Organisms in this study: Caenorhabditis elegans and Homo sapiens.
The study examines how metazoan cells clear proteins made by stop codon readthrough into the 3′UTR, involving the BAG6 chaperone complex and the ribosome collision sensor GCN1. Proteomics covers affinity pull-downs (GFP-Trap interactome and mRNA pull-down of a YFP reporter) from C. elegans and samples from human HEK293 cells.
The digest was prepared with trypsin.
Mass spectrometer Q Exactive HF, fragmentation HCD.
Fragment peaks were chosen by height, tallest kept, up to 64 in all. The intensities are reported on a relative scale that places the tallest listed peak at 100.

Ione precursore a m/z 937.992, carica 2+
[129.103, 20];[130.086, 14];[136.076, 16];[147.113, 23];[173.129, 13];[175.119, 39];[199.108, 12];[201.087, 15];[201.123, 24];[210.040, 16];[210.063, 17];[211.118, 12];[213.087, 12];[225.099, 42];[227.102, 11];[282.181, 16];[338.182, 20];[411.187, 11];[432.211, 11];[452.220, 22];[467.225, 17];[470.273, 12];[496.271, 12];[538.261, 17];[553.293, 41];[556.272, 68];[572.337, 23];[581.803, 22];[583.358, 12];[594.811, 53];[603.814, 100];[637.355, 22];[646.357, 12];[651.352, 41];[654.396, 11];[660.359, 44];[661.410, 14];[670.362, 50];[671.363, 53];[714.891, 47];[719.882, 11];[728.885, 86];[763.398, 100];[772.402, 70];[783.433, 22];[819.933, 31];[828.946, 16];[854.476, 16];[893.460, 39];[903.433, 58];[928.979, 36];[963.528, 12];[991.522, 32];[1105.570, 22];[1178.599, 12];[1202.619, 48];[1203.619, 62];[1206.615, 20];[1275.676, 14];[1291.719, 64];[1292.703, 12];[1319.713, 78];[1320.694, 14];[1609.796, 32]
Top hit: ARLELAEAHNTIHSLEA - 99%
Molecular formula: C80H131N25O27 | Theoretical neutral mass: 1873.9646 Da | Explained intensity: 63% | Bonds covered: 13 of 16 | Protein match: Moesin/ezrin/radixin homolog 1 (erm-1, G5EGU8) | Protein positions: 358-374 | Organism: Caenorhabditis elegans | Stretches of unproven order: A1-E4
Peak annotations:
ion	m/z
b11++	603.814
b14-H2O++	763.398
b13++	728.885
b12	1319.713
b14++	772.402
y5	556.272
a12	1291.719
b11-H2O++	594.811
b12++	660.359
int(HS)	225.099
b10++	553.293
y6-H2O	651.352
b16++	893.460
precursor-H2O++	928.979
b9	991.522
b15-H2O++	819.933
int(SL)	201.123
b6-NH3	637.355
b10	1105.570
b7	783.433
int(IHS)	338.182
b11	1206.615
int(HSLE)	467.225
y5-H2O	538.261
b8	854.476
b15++	828.946
y2-H2O	201.087
int(SL-CO)	173.129
b5	583.358
b2-NH3	211.118
b9++	496.271
b4	470.273
b13-H2O++	719.882
b6	654.396